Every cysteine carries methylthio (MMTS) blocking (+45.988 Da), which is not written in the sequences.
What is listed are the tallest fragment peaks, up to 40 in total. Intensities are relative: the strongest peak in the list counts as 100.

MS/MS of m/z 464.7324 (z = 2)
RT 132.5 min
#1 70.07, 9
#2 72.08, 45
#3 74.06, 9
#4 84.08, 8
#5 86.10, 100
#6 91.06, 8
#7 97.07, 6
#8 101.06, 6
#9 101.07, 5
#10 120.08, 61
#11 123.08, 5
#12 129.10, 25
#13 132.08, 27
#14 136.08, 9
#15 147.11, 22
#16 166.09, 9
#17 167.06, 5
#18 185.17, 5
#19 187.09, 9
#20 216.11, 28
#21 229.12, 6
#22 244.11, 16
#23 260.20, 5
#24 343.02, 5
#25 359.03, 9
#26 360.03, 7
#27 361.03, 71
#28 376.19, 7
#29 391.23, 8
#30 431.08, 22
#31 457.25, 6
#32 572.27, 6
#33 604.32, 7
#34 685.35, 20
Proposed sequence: GWLDFYK (0.98)
Calculated mass: 927.4491 Da
Precursor mass error: +1.3 ppm
Backbone bonds with an ion: 4 of 6
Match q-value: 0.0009
Source protein: COMPASS component SWD1 (SWD1, P39706)
Location: 191-197
Taxon: Saccharomyces cerevisiae
Measured neutral mass: 927.450 Da
Residues whose order the peaks leave open: G1-W2, F5-Y6
Fragment ions: 147.11: y1; 457.25: y3; 572.27: y4; 685.35: y5; 244.11: b2; 129.10: y1-H2O; 216.11: a2; 229.12: int(LD); 376.19: int(LDF); 84.08: imm K-NH3; 86.10: imm L/I; 120.08: imm F; 136.08: imm Y

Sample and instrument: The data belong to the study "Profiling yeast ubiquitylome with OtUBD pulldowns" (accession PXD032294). Organism: Saccharomyces cerevisiae. The sample: material: whole cell lysate, affinity pulldown eluate; medium: YPD; time: mid-exponential phase. The sample was digested using trypsin. MS/MS acquired on Q Exactive.